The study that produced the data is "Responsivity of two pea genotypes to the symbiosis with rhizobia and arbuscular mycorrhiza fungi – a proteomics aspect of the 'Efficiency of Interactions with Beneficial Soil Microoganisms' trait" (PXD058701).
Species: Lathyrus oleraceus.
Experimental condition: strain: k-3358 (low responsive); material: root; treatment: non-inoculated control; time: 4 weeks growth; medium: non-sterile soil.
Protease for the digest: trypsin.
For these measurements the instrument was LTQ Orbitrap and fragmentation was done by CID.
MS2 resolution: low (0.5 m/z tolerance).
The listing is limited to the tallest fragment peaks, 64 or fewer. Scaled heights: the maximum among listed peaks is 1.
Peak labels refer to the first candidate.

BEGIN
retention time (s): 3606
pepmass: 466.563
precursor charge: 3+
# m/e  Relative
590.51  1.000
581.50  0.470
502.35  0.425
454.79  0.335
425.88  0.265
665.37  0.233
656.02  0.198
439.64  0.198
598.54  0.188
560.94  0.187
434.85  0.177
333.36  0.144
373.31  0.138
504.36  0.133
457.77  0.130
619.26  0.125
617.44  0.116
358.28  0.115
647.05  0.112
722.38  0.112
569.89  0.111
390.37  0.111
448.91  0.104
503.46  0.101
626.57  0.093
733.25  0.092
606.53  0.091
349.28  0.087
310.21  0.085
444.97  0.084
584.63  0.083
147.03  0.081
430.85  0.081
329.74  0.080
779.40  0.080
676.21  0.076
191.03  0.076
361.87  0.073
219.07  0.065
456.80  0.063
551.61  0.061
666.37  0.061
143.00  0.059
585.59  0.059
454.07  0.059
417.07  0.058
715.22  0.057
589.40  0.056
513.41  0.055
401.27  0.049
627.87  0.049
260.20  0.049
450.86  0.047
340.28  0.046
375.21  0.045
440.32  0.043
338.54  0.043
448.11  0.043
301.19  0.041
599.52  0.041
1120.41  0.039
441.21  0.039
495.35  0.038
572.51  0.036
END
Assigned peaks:
y1: 147.03
y2: 260.20
y3: 373.31
y4: 502.35
y5: 665.37
y5(2+): 333.36
y6: 722.38
y6(2+): 361.87
y7: 779.40
y7(2+): 390.37
y10(2+): 590.51
y11(2+): 656.02
b2: 219.07
b3: 375.21
b5: 619.26
b5(2+): 310.21
b6: 676.21
b7: 733.25
b8(2+): 448.91
b9(2+): 513.41
b10(2+): 569.89
b11(2+): 626.57
y10-H2O(2+): 581.50
y11-H2O(2+): 647.05
b6-H2O(2+): 329.74
b10-H2O(2+): 560.94
b11-H2O(2+): 617.44
a2: 191.03
b9-H2O(2+) or b4: 504.36
y4+i: 503.46
y5+i: 666.37
Match: SMREDGGYEIIK [very strong, 99%]
Elemental formula: C59H96N16O21S; Matched intensity: 63%; Bond coverage: 10 of 11; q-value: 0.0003; Neutral mass: 1396.667 Da; Residues whose order the peaks leave open: E4-D5